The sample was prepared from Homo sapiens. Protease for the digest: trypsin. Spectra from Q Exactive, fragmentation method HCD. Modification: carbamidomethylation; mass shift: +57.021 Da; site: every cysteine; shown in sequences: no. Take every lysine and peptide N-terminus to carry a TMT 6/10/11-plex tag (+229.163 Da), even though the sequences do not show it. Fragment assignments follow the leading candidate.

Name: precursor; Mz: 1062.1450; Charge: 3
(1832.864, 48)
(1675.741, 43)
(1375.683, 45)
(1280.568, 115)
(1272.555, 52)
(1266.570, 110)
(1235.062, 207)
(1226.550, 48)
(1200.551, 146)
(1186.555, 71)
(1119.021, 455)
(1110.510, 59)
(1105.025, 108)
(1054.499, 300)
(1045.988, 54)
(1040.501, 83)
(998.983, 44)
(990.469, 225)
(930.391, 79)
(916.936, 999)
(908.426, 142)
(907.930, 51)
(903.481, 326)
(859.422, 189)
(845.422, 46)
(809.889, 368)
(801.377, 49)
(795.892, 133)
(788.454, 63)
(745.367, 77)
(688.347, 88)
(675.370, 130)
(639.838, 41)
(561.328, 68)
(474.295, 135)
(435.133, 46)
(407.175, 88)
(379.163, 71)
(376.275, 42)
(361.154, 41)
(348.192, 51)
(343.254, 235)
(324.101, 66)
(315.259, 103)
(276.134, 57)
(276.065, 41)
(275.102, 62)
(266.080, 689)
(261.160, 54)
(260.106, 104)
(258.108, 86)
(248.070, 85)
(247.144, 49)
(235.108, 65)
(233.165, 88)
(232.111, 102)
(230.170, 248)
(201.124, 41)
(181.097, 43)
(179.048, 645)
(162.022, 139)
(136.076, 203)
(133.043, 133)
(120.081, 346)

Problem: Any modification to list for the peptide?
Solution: No, none to report.

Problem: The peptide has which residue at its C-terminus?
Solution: C (cysteine).

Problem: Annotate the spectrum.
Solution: [(120.081, "imm(F)"), (133.043, "imm(C(cam))"), (136.076, "imm(Y)"), (179.048, "y1"), (201.124, "int. LS"), (230.170, "whole tag"), (232.111, "int. CV-CO"), (233.165, "int. FL-CO"), (247.144, "int. VF"), (248.070, "y2-H2O"), (258.108, "int. QE"), (260.106, "int. CV"), (261.160, "int. FL"), (266.080, "y2"), (276.134, "int. FQ"), (315.259, "a1"), (324.101, "int. YC"), (343.254, "b1"), (348.192, "int. FLS"), (361.154, "y3-H2O"), (379.163, "y3"), (407.175, "int. CVF"), (474.295, "b2"), (561.328, "b3"), (675.370, "b4"), (688.347, "b10²⁺"), (745.367, "b11²⁺"), (788.454, "b5"), (801.377, "b12-NH3²⁺"), (809.889, "b12²⁺"), (859.422, "b13²⁺"), (903.481, "b6"), (907.930, "b14-H2O²⁺"), (908.426, "b14-NH3²⁺"), (916.936, "b14²⁺"), (930.391, "y7-H2O"), (990.469, "b15²⁺"), (1045.988, "b16-NH3²⁺"), (1054.499, "b16²⁺"), (1110.510, "b17-NH3²⁺"), (1119.021, "b17²⁺"), (1200.551, "b18²⁺"), (1280.568, "b19²⁺"), (1375.683, "b10"), (1832.864, "b14")]

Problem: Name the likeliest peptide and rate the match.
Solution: LMSNLDSNRDNEVDFQEYCVFLSC
Match confidence: 99%

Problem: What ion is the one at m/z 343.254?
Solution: m/z 343.254 = b1; the first residue (L), charge 1+.

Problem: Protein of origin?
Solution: Protein S100-A4 (S100A4, P26447), residues 58 to 81.